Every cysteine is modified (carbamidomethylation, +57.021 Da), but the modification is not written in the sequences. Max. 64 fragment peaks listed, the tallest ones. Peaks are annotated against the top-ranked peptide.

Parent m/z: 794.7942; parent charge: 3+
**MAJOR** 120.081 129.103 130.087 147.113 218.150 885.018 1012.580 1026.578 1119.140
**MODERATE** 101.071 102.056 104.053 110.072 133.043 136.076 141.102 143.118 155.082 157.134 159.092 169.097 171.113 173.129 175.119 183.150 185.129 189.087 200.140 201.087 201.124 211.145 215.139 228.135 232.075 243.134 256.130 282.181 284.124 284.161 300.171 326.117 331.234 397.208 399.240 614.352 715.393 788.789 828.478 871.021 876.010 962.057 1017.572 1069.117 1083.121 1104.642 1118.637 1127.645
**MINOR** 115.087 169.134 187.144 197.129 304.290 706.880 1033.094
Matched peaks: y1+ = 147.113; y2+ = 218.150; y3+ = 331.234; y6+ = 614.352; b2+ = 189.087; b13++ = 715.393; b15++ = 828.478; b16++ = 885.018; b18++ = 962.057; b19++ = 1026.578; b20++ = 1083.121; b21++ = 1118.637; y1-H2O+ = 129.103; y1-NH3+ = 130.087; y2-H2O+ = 200.140; y2-NH3+ = 201.124; b3-H2O+ = 284.161; b13-NH3++ = 706.880; b19-H2O++ = 1017.572; p-H2O+++ = 788.789; internal AV-CO = 143.118; internal PG = 155.082; internal LA-CO = 157.134; internal AV = 171.113; internal LP-CO = 183.150; internal LA = 185.129; internal TI-CO = 187.144; internal TI-H2O = 197.129; internal LP = 211.145; internal TI = 215.139; internal EI = 243.134; internal PGE = 284.124; internal LPGE = 397.208; immonium Q = 101.071; immonium E = 102.056; b21++ iso1 = 1119.140
Possible sequences:
1. STISSREIQTAVRLLLPGELAK	0.90
Calculated mass: 2381.3642 Da; Error: -1.4 ppm; Share of listed intensity explained: 72%; Cleavages seen: 8 of 21; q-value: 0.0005; Measured neutral mass: 2381.361 Da

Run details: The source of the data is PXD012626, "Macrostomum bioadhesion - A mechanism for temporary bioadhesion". Sampled organism(s): Macrostomum lignano. Experimental condition: strain: DV1. The digesting enzyme was trypsin. Precursors were fragmented using HCD; instrument: Q Exactive.